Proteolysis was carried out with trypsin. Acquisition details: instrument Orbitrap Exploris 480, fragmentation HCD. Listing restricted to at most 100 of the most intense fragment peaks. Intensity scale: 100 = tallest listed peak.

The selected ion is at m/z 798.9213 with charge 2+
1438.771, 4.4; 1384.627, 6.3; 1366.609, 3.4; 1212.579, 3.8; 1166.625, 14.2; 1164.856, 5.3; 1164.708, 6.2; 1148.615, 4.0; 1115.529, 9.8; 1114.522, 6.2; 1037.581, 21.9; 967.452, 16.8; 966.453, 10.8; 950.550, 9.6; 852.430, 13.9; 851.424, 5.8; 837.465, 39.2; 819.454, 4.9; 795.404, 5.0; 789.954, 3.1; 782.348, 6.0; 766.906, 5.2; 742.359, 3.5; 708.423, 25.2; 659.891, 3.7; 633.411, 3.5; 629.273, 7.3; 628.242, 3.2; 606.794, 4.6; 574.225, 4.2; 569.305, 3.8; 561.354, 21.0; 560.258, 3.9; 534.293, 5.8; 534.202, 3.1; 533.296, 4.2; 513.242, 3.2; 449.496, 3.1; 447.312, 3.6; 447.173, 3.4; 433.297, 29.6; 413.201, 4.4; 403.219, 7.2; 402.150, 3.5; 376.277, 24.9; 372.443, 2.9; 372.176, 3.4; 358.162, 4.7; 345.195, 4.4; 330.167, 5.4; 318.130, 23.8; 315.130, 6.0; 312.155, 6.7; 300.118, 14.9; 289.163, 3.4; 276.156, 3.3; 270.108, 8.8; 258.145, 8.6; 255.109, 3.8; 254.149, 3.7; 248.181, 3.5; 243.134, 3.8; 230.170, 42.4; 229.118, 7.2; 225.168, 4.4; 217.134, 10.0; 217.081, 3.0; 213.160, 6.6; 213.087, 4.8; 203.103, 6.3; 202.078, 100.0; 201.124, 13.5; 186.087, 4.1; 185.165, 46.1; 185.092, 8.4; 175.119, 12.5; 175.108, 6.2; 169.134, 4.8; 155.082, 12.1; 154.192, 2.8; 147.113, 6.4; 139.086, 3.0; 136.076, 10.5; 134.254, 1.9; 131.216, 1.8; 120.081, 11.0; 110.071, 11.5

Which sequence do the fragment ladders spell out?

A neutral mass of 1595.828 Da follows from the precursor at m/z 798.9213 with charge 2+.

y series, C-terminal end first, starting from the mass of water plus a proton (19.018):
y1 376.277: +357.259 = K(+229.16)
y2 433.297: +57.020 = G
y3 561.354: +128.057 = Q
y4 708.423: +147.069 = F
y5 837.465: +129.042 = E
y6 950.550: +113.085 = L/I
y7 1037.581: +87.031 = S
y8 1166.625: +129.044 = E
Going from the last y ion to the whole peptide (MH+): 430.21 = an unread stretch

b ions in order from the N-terminus, measured from a proton (1.007):
b2 203.103: +202.096 = maybe A + M, or T + T; order not shown
b3 318.130: +115.027 = D
b5 560.258: +242.128 = maybe E + L/I; order not shown

Across the two ladders, b 318.130 to the complement of y 1166.625: 113.09 = L/I

These steps get as far as [202.096 Da]DLESLEFQGK[+229.1629], leaving the gaps open. Leu and Ile weigh the same, so both are written L.

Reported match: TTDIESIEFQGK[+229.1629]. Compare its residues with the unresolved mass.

Gap 202.096 -> TT (202.095)
The peptide's calculated mass is 1595.825 Da.

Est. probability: 99%
Peak identities: 230.170 intact tag; 837.465 y5; 433.297 y2; 708.423 y4; 376.277 y1; 318.130 b3; 1037.581 y7; 561.354 y3; 300.118 b3-H2O; 1166.625 y8; 120.081 immonium F; 950.550 y6; 185.092 b2-H2O; 629.273 b6-H2O; 312.155 internal TDI-H2O; 203.103 b2; 175.108 a2; 330.167 internal TDI; 819.454 y5-H2O; 358.162 internal DIE; 413.201 b4-H2O; 1148.615 y8-H2O; 560.258 b5; 742.359 b7-H2O